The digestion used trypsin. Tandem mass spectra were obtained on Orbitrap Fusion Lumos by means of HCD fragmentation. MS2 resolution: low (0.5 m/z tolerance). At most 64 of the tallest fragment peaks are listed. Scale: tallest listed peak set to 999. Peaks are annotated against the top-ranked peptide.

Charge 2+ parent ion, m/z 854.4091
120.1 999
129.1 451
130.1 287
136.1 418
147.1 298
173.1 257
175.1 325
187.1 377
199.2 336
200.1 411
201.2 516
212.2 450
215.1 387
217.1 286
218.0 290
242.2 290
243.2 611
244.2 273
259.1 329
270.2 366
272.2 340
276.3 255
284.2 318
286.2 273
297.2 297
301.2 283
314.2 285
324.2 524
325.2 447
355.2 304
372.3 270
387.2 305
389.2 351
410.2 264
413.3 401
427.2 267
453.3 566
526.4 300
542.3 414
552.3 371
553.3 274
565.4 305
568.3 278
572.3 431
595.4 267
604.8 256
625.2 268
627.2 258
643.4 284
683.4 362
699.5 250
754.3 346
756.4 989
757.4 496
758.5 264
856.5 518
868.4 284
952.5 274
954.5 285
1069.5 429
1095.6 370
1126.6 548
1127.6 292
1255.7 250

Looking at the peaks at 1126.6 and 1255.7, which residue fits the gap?
Taking the difference yields 129.1, in agreement with glutamate (E), residue mass 129.0.

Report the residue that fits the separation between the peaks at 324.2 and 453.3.
A difference of 129.1 is observed; it matches glutamate (E), residue mass 129.0.

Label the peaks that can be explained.
y1 = 147.1; y2 = 276.3; y4 = 552.3; y5 = 699.5; y6 = 756.4; y8 = 954.5; y9 = 1069.5; y10 = 1126.6; y11 = 1255.7; b3 = 324.2; b4 = 453.3; b7 = 754.3; b9 = 952.5; y1-H2O = 129.1; immonium F = 120.1; y6 isotope = 757.4; y10 isotope = 1127.6

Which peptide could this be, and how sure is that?
(pyro)-QVLEEGDVVGFFEEK - 99%

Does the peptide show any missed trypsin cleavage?
No missed cleavages.

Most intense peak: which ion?
m/z 120.1, ion immonium F, the immonium ion of phenylalanine.

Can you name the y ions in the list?
y1, y2, y4, y5, y6, y8, y9, y10 and y11.

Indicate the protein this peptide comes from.
DZIP3-like HEPN domain-containing protein (A0A913YDG6), residues 310 to 324.